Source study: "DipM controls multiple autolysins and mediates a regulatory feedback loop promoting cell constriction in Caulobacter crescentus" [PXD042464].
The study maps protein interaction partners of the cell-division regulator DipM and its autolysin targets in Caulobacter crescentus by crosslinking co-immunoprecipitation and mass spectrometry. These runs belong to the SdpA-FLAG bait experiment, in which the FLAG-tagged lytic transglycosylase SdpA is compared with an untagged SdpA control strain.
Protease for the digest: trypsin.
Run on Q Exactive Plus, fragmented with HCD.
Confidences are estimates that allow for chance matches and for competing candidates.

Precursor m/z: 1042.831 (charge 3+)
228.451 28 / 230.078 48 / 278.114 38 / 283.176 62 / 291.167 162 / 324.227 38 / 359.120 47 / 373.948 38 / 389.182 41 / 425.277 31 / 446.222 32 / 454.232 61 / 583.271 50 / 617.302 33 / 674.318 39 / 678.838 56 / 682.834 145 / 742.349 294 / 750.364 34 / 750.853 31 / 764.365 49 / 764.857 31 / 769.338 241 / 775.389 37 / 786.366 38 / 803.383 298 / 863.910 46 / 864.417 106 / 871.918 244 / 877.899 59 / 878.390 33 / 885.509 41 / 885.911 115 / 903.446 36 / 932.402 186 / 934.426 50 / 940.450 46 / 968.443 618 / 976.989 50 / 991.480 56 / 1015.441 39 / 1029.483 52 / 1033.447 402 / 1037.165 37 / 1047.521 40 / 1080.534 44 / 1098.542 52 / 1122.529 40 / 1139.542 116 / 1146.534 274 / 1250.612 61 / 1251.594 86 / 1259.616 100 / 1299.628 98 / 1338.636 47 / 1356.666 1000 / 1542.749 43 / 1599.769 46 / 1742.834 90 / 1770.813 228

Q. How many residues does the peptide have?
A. It contains 28 residues.

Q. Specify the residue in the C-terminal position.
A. Lysine (K).

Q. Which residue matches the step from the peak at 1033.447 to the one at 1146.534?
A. The separation is 113.087, consistent with leucine or isoleucine (L/I) at residue mass 113.084.

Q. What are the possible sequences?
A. GGDELNRPEPGKNYGWPLITYGEEYSGK [99%]

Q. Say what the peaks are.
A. b3 at 230.08; internal NY at 278.11; internal PGK at 283.18; y3 at 291.17; internal PLI at 324.23; b4 at 359.12; internal PLIT at 425.28; y4 at 454.23; y5 at 583.27; b12-NH3 2+ at 617.30; b13-NH3 2+ at 674.32; y12 2+ at 678.84; b13 2+ at 682.83; b7 at 742.35; b14 2+ at 764.37; y7 at 769.34; b16 2+ at 885.91; y8 at 932.40; a9 at 940.45; b9 at 968.44; y9-H2O at 1015.44; y9 at 1033.45; prec-NH3 3+ at 1037.17; b19 2+ at 1047.52; b11 at 1122.53; y10 at 1146.53; b12 at 1250.61; y11 at 1259.62; y12 at 1356.67; y13 at 1542.75; y14 at 1599.77; a16 at 1742.83; b16 at 1770.81

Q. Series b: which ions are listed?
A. b3, b4, b7, b9, b11, b12, b13, b14, b16 and b19.